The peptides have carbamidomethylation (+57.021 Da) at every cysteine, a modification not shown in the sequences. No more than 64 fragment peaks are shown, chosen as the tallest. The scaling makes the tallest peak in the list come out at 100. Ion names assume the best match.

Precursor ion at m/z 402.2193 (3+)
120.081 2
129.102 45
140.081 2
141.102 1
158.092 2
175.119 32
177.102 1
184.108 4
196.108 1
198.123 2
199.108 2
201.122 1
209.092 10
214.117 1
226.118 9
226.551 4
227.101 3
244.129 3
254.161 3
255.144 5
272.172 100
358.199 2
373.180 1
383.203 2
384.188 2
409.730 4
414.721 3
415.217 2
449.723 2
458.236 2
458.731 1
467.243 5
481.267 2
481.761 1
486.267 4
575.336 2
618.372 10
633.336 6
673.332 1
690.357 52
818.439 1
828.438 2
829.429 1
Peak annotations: 175.12 = y1 | 272.17 = y2 | 481.27 = y8 2+ | 244.13 = b2 | 409.73 = b7 2+ | 467.24 = b8 2+ | 158.09 = y1-NH3 | 254.16 = y2-H2O | 255.14 = y2-NH3 | 226.12 = b2-H2O | 227.10 = b2-NH3 | 458.24 = b8-H2O 2+ | 458.73 = b8-NH3 2+ | 373.18 = int. TRD | 486.27 = int. LTRD | 120.08 = immonium F
Best hit: DKGFLTRDPR (confidence 85%) or other (confidence 15%)
Chemical formula: C52H85N17O16
Monoisotopic mass: 1203.6360 Da
Share of listed intensity explained: 52%
Bond coverage: 4 of 9
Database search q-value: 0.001
Protein: Small ribosomal subunit protein uS9 (rpsI, H9U9R5)
Position in protein: 102-111
Precursor neutral mass: 1203.636 Da

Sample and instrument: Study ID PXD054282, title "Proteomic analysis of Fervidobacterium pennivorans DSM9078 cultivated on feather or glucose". The sample material stems from Fervidobacterium pennivorans DSM 9078. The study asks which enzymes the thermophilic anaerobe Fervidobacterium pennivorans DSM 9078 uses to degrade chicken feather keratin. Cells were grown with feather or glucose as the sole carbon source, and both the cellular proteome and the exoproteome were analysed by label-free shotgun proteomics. Conditions of this sample: strain: DSM 9078; genome: CP003260. Enzymatic digestion was performed using trypsin. Spectra were acquired on Orbitrap Exploris 480.